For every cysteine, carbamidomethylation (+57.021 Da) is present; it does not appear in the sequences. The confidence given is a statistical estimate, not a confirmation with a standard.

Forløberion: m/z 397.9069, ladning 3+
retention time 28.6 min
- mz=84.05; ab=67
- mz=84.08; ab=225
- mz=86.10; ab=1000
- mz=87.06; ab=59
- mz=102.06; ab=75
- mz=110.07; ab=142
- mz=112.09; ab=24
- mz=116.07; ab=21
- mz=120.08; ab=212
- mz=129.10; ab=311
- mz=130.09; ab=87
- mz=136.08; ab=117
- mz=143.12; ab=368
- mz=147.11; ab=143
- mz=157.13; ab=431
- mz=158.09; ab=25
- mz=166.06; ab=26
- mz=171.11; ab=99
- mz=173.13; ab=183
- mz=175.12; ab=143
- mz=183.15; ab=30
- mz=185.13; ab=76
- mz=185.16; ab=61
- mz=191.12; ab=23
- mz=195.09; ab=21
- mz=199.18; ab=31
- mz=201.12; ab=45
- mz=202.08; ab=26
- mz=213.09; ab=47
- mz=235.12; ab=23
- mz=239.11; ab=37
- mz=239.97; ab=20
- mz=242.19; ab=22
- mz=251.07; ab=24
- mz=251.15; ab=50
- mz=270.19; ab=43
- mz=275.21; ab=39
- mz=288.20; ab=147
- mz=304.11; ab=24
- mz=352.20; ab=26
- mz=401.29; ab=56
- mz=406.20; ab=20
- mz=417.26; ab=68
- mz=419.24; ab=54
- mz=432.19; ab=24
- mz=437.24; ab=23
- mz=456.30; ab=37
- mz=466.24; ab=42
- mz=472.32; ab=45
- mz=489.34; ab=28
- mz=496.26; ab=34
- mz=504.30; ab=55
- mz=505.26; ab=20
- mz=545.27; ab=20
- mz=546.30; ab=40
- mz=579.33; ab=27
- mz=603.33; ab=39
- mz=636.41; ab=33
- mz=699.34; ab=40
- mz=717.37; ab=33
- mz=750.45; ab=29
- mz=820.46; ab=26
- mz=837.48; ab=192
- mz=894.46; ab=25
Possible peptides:
#1 AIGISNFTIKK | very high, 99%
Formula: C55H94N14O15
Mass error: -2.9 ppm
Explained intensity: 67%
Bonds covered: 7 of 10
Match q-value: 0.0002
Order not fixed by the main ion series: A1-I2, G3-I4, T8-I9
Peak annotations:
- 147.11: y1
- 275.21: y2
- 489.34: y4
- 636.41: y5
- 750.45: y6
- 837.48: y7
- 419.24: y7++
- 504.30: y9++
- 185.13: b2
- 129.10: y1-H2O
- 130.09: y1-NH3
- 820.46: y7-NH3
- 157.13: a2
- 143.12: int(IG-CO)
- 171.11: int(IG)
- 173.13: int(IS-CO)
- 201.12: int(IS)
- 202.08: int(SN)
- 242.19: int(IK)
- 84.08: K-NH3 immonium
- 86.10: L/I immonium
- 87.06: N immonium
- 120.08: F immonium

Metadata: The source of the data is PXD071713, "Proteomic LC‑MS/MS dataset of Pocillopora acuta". The sample under study is from Pocillopora acuta. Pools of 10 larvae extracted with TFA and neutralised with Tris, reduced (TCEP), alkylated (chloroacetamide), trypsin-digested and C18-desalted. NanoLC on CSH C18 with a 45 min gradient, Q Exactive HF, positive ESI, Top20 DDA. The digesting enzyme was trypsin. The instrument was Q Exactive HF, and the fragmentation method was HCD.